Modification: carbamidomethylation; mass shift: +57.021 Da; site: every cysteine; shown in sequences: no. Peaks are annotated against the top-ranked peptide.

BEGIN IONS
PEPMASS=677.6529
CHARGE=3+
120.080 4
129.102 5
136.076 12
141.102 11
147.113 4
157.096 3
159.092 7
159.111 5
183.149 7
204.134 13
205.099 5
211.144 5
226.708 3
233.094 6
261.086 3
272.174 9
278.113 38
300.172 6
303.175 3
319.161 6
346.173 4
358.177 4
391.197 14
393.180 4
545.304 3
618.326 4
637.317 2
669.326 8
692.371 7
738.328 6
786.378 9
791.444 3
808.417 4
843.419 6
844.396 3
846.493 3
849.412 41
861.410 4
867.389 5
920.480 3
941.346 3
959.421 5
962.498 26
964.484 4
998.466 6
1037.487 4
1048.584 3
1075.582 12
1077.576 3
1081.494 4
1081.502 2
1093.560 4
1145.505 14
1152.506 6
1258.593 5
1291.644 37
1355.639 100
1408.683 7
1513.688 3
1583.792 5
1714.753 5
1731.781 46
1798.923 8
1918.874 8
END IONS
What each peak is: 303.175 [y2], 545.304 [y4], 692.371 [y5], 791.444 [y6], 920.480 [y7], 1048.584 [y8], 669.326 [y10 2+], 1408.683 [y11], 786.378 [y12 2+], 1731.781 [y13], 959.421 [y14 2+], 300.172 [b2], 1714.753 [y13-NH3], 272.174 [a2], 120.080 [imm. F], 136.076 [imm. Y], 159.092 [imm. W]
Rank 1: LWCYACEKEVFLEQR
Posterior probability: 99%
PTMs: only the fixed ones | Precursor error: -1.0 ppm | Share of listed intensity explained: 23% | Bonds covered: 11 of 14 | From protein: Ubiquitin carboxyl-terminal hydrolase 20 (USP20, Q9Y2K6)

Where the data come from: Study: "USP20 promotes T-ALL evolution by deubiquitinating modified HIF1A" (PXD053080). The sample is from Homo sapiens. Digestion of the proteins employed trypsin. Spectra from Orbitrap Exploris 480. The peak lists were processed by MaxQuant, which moves fragments of known charge to their 1+ m/z.